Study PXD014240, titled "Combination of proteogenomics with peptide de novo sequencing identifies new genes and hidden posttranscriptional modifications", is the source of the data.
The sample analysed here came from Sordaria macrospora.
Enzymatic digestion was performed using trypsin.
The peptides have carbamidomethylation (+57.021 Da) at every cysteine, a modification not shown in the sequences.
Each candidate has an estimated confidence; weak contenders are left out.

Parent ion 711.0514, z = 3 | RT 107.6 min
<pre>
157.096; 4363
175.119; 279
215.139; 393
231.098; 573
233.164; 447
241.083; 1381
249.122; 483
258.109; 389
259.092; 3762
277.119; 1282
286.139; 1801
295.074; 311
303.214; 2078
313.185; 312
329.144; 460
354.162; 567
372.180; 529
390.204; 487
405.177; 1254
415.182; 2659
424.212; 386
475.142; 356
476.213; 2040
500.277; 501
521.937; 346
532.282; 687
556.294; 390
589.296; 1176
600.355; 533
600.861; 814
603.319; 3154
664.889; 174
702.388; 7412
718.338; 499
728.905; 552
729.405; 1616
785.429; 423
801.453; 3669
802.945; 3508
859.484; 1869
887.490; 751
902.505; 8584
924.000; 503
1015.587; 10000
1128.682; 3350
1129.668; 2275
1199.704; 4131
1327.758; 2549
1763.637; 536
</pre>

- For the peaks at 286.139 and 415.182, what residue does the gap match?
  The peaks are 129.043 apart, matching glutamate (E) with residue mass 129.043.

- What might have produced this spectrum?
    GVEEIFEQAILTVVANDRK | 0.99

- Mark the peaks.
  [(157.10, "b2"), (215.14, "int. LT"), (231.10, "int. EE-CO"), (241.08, "int. EE-H2O"), (249.12, "int. FE-CO"), (258.11, "int. EQ"), (259.09, "int. EE"), (277.12, "int. FE"), (286.14, "b3"), (303.21, "y2"), (313.19, "int. QAI"), (329.14, "int. EQA"), (390.20, "int. EIF"), (405.18, "int. FEQ"), (415.18, "b4"), (476.21, "int. FEQA"), (532.28, "y4"), (600.36, "y11^2+"), (603.32, "y5"), (702.39, "y6"), (728.91, "y13^2+"), (801.45, "y7"), (902.51, "y8"), (1015.59, "y9"), (1128.68, "y10"), (1199.70, "y11"), (1327.76, "y12")]

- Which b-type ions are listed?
  b2, b3 and b4.

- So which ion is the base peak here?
  m/z 1015.587, ion y9, the last 9 residues (LTVVANDRK), charge 1+.